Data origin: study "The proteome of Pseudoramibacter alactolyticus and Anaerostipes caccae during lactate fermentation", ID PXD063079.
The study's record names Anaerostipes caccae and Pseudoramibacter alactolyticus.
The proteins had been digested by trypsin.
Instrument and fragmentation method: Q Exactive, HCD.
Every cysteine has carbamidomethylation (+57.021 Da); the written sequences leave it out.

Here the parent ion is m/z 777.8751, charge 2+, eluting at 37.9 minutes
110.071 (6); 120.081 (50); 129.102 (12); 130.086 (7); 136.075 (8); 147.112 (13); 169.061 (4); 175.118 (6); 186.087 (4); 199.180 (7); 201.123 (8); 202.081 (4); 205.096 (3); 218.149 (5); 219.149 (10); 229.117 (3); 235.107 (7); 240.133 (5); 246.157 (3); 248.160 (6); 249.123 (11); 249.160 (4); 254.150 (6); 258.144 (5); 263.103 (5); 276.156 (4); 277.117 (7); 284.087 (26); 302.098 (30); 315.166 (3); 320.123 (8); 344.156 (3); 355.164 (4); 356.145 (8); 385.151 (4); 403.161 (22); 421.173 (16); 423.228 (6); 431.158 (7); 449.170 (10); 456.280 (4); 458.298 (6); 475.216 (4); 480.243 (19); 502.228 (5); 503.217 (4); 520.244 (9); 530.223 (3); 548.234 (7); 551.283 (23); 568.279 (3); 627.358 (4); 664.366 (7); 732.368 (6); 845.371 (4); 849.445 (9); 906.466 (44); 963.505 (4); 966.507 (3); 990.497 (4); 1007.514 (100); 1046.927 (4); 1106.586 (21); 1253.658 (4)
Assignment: EGDFVTGANIAGFEK
How sure: 99%
Modifications: none; Molecular formula: C69H103N17O24; Theoretical neutral mass: 1553.7362 Da; Error: -0.3 ppm; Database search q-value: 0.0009; Species: Pseudoramibacter alactolyticus; Stretches of unproven order: E1-D3, A8-N9
Identified fragments:
| m/z | ion |
|---|---|
| 120.08 | F immonium |
| 129.10 | y1-H2O |
| 130.09 | y1-NH3 |
| 147.11 | y1 |
| 169.06 | b2-H2O |
| 186.09 | int(AN) |
| 201.12 | int(VT) |
| 205.10 | int(GF) |
| 235.11 | int(DF-CO) |
| 249.12 | int(FE-CO) |
| 258.14 | y2-H2O |
| 263.10 | int(DF) |
| 276.16 | y2 |
| 277.12 | int(FE) |
| 284.09 | b3-H2O |
| 302.10 | b3 |
| 320.12 | int(GDF) |
| 344.16 | int(TGAN) |
| 421.17 | a4 |
| 423.23 | y3 |
| 431.16 | b4-H2O |
| 449.17 | b4 |
| 480.24 | y4 |
| 520.24 | a5 |
| 530.22 | b5-H2O |
| 548.23 | b5 |
| 551.28 | y5 |
| 664.37 | y6 |
| 849.45 | y8 |
| 906.47 | y9 |
| 990.50 | y10-NH3 |
| 1007.51 | y10 |
| 1106.59 | y11 |
| 1253.66 | y12 |